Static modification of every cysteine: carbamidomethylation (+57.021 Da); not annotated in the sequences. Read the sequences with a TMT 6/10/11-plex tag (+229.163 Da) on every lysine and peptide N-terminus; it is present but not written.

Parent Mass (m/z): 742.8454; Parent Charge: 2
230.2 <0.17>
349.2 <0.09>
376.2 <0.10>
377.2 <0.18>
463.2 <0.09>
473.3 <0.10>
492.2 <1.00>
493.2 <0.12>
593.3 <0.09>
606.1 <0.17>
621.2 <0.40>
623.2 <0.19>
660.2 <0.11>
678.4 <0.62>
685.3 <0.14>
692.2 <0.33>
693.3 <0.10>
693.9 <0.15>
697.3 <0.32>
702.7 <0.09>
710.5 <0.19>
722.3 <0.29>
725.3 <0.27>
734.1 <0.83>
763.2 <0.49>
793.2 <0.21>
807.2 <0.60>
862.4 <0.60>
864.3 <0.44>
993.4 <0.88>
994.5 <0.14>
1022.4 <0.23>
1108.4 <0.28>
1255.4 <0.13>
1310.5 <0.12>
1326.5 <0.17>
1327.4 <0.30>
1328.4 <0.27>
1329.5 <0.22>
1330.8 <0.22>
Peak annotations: [(349.2, "a1"), (377.2, "b1"), (463.2, "y3"), (492.2, "b2"), (493.2, "b2 M+1"), (593.3, "a3"), (606.1, "y4-NH3"), (621.2, "b3"), (623.2, "y4"), (692.2, "b4"), (693.3, "b4 M+1"), (722.3, "y5"), (734.1, "prec-H2O^2+"), (763.2, "b5"), (793.2, "y6"), (862.4, "b6"), (864.3, "y7"), (993.4, "y8"), (994.5, "y8 M+1"), (1022.4, "b7"), (1108.4, "y9"), (1310.5, "b9")]
Leading candidate: FDEAAVCCQR - high, 99%
PTMs: only the fixed ones | Chemical formula: C58[13C]4H98N17[15N]O20S2 | Theoretical neutral mass: 1483.6751 Da | Matched intensity: 64% | Backbone bonds with an ion: 8 of 9 | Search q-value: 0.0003 | From protein: G-protein-signaling modulator 1 (GPSM1, Q86YR5) | Neutral mass: 1483.676 Da

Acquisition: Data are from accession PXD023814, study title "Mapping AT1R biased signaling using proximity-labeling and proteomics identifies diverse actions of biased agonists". This one is from Homo sapiens. Sample details: material: cells (streptavidin-enriched proximity-labeled proteins); genotype: doxycycline-inducible AT1R-APEX overexpression; extract: biotin-streptavidin enrichment; method: TMT multiplexed labeling, Orbitrap. The sample was digested using trypsin. MS2 fragmentation method: CID. Low-resolution MS/MS; allow 0.5 m/z on fragment masses.